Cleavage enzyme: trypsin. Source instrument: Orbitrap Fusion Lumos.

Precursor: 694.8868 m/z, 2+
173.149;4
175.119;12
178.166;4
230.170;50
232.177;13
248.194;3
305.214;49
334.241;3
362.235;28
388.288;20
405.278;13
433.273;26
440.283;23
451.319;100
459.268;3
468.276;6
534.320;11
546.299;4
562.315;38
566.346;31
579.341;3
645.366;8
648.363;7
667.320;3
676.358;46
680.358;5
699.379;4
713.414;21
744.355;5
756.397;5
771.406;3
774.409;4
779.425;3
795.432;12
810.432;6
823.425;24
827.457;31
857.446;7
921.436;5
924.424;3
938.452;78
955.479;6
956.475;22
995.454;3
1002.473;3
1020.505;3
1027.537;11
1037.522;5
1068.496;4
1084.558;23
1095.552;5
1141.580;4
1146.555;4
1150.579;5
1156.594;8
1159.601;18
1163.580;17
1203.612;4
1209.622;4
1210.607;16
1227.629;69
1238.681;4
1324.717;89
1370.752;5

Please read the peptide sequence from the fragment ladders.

Precursor m/z 694.8868, charge 2+, neutral mass 1387.759 Da.

y ladder (C-terminus first), start = water + proton (19.018):
y1 451.319: +432.301 = K(+304.21)
y2 566.346: +115.027 = D
y3 713.414: +147.068 = F
y4 827.457: +114.043 = N
y6 1027.537: +200.080 = a gap (could be A + E, or C + P, in either order)
Remainder from the last y ion to MH+: 361.23 = G with the terminal +304.21

For the b series, read from the N-terminus and start from a proton (1.007):
b1 362.235: +361.228 = G with the terminal +304.21
b2 433.273: +71.038 = A
b3 562.315: +129.042 = E
b4 676.358: +114.043 = N
b5 823.425: +147.067 = F
b6 938.452: +115.027 = D
From the end of the b ladder to the whole peptide (MH+, less water): 432.30 = K(+304.21)

Answer: the peptide is (+304.21)-GAENFDK(+304.21), with calculated mass 1387.759 Da.

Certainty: 99%
Assigned peaks: 305.214 -> tag ion, 334.241 -> a1, 362.235 -> b1, 405.278 -> a2, 433.273 -> b2, 451.319 -> y1, 534.320 -> a3, 562.315 -> b3, 566.346 -> y2, 648.363 -> a4, 676.358 -> b4, 713.414 -> y3, 795.432 -> a5, 810.432 -> y4-NH3, 823.425 -> b5, 827.457 -> y4, 938.452 -> b6, 1027.537 -> y6